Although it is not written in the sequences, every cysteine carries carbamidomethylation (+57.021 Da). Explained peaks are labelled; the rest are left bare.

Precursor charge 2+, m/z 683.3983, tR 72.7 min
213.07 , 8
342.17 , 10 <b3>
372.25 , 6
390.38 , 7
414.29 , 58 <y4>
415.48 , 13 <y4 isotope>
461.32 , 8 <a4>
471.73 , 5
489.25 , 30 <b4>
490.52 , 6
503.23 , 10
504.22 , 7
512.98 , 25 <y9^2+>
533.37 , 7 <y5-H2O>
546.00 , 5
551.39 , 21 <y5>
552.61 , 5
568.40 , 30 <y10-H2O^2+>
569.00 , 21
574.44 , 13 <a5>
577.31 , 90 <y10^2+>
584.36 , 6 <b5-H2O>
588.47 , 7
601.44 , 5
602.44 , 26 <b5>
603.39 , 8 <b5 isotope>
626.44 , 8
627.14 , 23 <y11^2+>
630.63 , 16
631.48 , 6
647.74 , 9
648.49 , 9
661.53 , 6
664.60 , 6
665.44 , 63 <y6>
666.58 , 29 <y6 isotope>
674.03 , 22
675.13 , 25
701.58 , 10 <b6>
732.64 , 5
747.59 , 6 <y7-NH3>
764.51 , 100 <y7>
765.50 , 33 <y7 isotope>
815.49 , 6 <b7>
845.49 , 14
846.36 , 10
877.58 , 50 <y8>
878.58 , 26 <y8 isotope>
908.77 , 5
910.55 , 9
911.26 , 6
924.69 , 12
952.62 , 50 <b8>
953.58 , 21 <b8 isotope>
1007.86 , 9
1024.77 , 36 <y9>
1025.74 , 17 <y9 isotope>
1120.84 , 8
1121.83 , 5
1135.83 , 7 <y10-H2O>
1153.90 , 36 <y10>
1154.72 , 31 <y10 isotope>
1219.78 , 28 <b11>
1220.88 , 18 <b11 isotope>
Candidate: IVEFLVNHPAVK
Assignment confidence: 99%
Lower-ranked matches: none
Modifications: none; Precursor error: +0.3 ppm; Explained intensity: 77%; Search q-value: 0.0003; Protein: Cystathionine gamma-lyase/homocysteine desulfhydrase (HNR31_000332, A0A7W0BXH2); Residues: 259-270; Order not shown by the fragments: P9-V11

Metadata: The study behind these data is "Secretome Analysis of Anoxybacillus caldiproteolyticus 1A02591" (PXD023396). The material is from Thermaerobacillus caldiproteolyticus. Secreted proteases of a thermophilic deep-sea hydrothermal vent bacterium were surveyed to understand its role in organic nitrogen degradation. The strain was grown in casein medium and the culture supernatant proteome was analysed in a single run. Digestion: trypsin. Data were collected with CID fragmentation on LTQ Orbitrap Elite. Fragment tolerance: 0.5 m/z.